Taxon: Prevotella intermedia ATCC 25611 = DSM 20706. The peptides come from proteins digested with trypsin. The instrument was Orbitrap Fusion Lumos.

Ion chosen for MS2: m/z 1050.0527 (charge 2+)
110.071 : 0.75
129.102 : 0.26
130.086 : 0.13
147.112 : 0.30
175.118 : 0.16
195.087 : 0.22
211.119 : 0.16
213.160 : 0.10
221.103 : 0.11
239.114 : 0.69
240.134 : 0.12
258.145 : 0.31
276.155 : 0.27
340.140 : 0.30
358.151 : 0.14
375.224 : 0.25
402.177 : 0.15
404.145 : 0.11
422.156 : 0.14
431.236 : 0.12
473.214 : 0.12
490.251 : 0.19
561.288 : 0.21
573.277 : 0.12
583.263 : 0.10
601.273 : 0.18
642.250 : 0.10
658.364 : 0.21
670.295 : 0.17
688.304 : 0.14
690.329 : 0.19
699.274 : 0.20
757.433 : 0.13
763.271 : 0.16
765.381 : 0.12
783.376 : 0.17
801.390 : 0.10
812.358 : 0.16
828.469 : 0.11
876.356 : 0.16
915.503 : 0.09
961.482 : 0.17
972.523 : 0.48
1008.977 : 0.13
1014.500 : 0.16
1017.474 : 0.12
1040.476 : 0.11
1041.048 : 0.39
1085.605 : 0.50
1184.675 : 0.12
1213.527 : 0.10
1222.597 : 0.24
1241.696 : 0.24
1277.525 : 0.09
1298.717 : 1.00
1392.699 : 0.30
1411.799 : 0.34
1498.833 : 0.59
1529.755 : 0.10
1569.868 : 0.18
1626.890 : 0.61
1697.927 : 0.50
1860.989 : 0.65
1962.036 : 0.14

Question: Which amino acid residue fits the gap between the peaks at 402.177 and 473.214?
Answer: For a gap of 71.037, the match is alanine (A), with residue mass 71.037.

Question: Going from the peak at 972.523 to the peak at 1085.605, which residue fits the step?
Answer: Observed difference: 113.082. Matching residue: leucine or isoleucine (L/I). Residue mass: 113.084.

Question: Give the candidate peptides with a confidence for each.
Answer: HTYAGASLGGVLGSAVGGIAGGAR
Confidence: 0.99

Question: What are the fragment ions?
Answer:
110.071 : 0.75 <imm(H)>
129.102 : 0.26 <?>
130.086 : 0.13 <?>
147.112 : 0.30 <?>
175.118 : 0.16 <y(1)>
195.087 : 0.22 <?>
211.119 : 0.16 <a(2)>
213.160 : 0.10 <VL internal>
221.103 : 0.11 <b(2)-H2O>
239.114 : 0.69 <b(2)>
240.134 : 0.12 <SLG-H2O internal>
258.145 : 0.31 <SLG internal>
276.155 : 0.27 <?>
340.140 : 0.30 <?>
358.151 : 0.14 <?>
375.224 : 0.25 <?>
402.177 : 0.15 <b(3)>
404.145 : 0.11 <?>
422.156 : 0.14 <?>
431.236 : 0.12 <y(5)>
473.214 : 0.12 <b(4)>
490.251 : 0.19 <?>
561.288 : 0.21 <?>
573.277 : 0.12 <a(6)>
583.263 : 0.10 <b(6)-H2O>
601.273 : 0.18 <b(6)>
642.250 : 0.10 <?>
658.364 : 0.21 <y(8)>
670.295 : 0.17 <b(7)-H2O>
688.304 : 0.14 <b(7)>
690.329 : 0.19 <?>
699.274 : 0.20 <?>
757.433 : 0.13 <y(9)>
763.271 : 0.16 <?>
765.381 : 0.12 <?>
783.376 : 0.17 <b(8)-H2O>
801.390 : 0.10 <b(8)>
812.358 : 0.16 <?>
828.469 : 0.11 <y(10)>
876.356 : 0.16 <?>
915.503 : 0.09 <y(11)>
961.482 : 0.17 <?>
972.523 : 0.48 <y(12)>
1008.977 : 0.13 <?>
1014.500 : 0.16 <b(11)>
1017.474 : 0.12 <?>
1040.476 : 0.11 <?>
1041.048 : 0.39 <prec-H2O^2+>
1085.605 : 0.50 <y(13)>
1184.675 : 0.12 <y(14)>
1213.527 : 0.10 <?>
1222.597 : 0.24 <?>
1241.696 : 0.24 <y(15)>
1277.525 : 0.09 <?>
1298.717 : 1.00 <y(16)>
1392.699 : 0.30 <?>
1411.799 : 0.34 <y(17)>
1498.833 : 0.59 <y(18)>
1529.755 : 0.10 <?>
1569.868 : 0.18 <y(19)>
1626.890 : 0.61 <y(20)>
1697.927 : 0.50 <y(21)>
1860.989 : 0.65 <y(22)>
1962.036 : 0.14 <y(23)>

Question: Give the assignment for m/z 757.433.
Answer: m/z 757.433 = y(9); the last 9 residues (VGGIAGGAR), charge 1+.

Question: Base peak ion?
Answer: It is y(16) at m/z 1298.717: the last 16 residues (GGVLGSAVGGIAGGAR), charge 1+.

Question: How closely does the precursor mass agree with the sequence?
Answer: The computed m/z is 1050.0533; the error is therefore -0.5 ppm.